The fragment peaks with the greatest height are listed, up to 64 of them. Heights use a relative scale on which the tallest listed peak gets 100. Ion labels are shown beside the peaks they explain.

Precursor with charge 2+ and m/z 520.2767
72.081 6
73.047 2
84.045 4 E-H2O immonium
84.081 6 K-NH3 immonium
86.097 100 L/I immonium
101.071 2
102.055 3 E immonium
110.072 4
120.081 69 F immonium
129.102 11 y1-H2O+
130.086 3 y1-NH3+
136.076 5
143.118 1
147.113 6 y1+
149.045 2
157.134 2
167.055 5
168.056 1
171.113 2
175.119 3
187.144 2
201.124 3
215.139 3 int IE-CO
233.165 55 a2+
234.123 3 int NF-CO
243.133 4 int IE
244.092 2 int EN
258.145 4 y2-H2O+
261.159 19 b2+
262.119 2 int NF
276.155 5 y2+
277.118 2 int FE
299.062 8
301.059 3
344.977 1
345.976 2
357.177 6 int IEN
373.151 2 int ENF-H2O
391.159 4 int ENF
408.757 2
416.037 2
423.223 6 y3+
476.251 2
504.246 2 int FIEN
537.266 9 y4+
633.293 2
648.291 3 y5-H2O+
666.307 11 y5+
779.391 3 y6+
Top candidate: LFIENFEK
Conf.: 0.99
Calculated mass: 1038.5386 Da
Precursor error: +0.2 ppm
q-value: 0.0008
Residues whose order the peaks leave open: L1-F2

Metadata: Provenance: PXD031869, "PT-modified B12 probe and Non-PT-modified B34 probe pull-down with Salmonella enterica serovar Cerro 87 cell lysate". This one is from Salmonella enterica subsp. enterica serovar Cerro. Conditions of this sample: strain: Cerro 87; material: cell lysate pull-down; medium: LB; treatment: PT-modified DNA probe B12 pull-down. Enzyme: trypsin. Spectra were acquired on Q Exactive.